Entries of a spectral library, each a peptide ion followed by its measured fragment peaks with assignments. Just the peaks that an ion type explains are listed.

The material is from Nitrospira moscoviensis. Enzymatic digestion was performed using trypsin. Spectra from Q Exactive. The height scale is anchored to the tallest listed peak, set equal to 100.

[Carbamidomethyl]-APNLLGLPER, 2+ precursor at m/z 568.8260
84.0452; 9.70 immonium E-H2O
86.0972; 100.00 immonium L/I
87.0562; 8.18 immonium N
101.0717; 33.03 a1
102.0555; 5.40 immonium E
175.1194; 29.27 y1
212.1034; 21.48 internal PN
226.1191; 6.76 b2
325.1869; 14.76 internal PNL
384.1888; 8.68 y3-NH3
401.2156; 13.39 y3
571.3209; 43.12 y5
684.4058; 23.10 y6
797.4897; 13.24 y7
911.5315; 16.14 y8
1008.5869; 7.11 y9
Chance of being right: 85%

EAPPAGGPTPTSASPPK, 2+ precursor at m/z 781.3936
129.1013; 3.75 y1-H2O
141.1012; 4.05 internal AP-CO
147.1118; 6.04 y1
169.0959; 6.18 internal AP
183.0753; 3.73 b2-H2O
195.1120; 5.80 internal PP
201.0864; 7.18 b2
226.1534; 4.35 y2-H2O
244.1641; 16.82 y2
266.1486; 9.23 internal APP
280.1278; 9.70 b3-H2O
283.1394; 4.38 internal PAGG
323.1707; 6.35 internal PPAG
323.2068; 4.46 y3-H2O
341.2166; 74.95 y3
377.1797; 3.58 b4-H2O
380.1916; 5.29 internal PPAGG
428.2486; 7.21 y4
632.8286; 21.34 y14²⁺
672.3485; 5.77 y15-H2O²⁺
681.3532; 100.00 y15²⁺
784.4178; 7.81 y8
982.5121; 11.23 y10
1039.5453; 5.69 y11
1096.5624; 11.80 y12
1167.5872; 5.74 y13
1264.6434; 14.72 y14
Chance of being right: 99%

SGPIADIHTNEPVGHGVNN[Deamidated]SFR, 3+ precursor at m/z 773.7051
167.0922; 8.45 internal GH-CO
175.1183; 19.42 y1
183.1484; 72.75 internal PI-CO
195.0871; 13.93 internal GH
211.1431; 11.90 internal PI
242.1121; 43.07 b3
251.1488; 9.93 internal IH
397.2065; 18.03 internal PIAD
409.2173; 100.00 y3
466.2211; 23.54 y8²⁺
482.1955; 12.08 internal HTNE
494.7311; 8.54 y9²⁺
524.2442; 16.98 y4
541.2578; 8.64 b6
592.7903; 15.09 y11²⁺
638.2854; 20.00 y5
737.3500; 10.50 y6
764.8593; 11.60 y14²⁺
765.3611; 12.95 y14²⁺ iso1
794.3748; 54.05 y7
824.3826; 10.91 y15-H2O²⁺
833.3860; 19.52 y15²⁺
833.8875; 22.66 y15²⁺ iso1
889.9260; 11.04 y16²⁺
931.4311; 12.96 y8
947.4378; 10.51 y17²⁺
982.9583; 10.29 y18²⁺
988.4553; 29.83 y9
1087.5292; 8.39 y10
1135.5259; 10.11 b11
1184.5719; 38.09 y11
1427.6498; 11.38 y13
1528.7000; 9.58 y14
Chance of being right: 98%

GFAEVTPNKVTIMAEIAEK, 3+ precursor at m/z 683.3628
147.1131; 29.74 y1
173.0928; 16.49 internal AE-CO
177.1027; 100.00 a2
201.0875; 47.95 internal AE
201.1239; 18.30 internal VT
205.0978; 62.65 b2
212.1039; 20.46 internal PN
258.1458; 19.59 y2-H2O
276.1318; 22.46 b3
332.1282; 10.88 internal MAE
340.1986; 35.21 internal PNK
347.1927; 27.03 y3
439.2671; 13.93 internal PNKV
460.2796; 18.26 y4
589.3208; 11.22 y5
660.3587; 27.32 y6
791.3984; 30.66 y7
904.4897; 14.73 y8
1005.5316; 25.73 y9
1104.5981; 14.36 y10
Chance of being right: 99%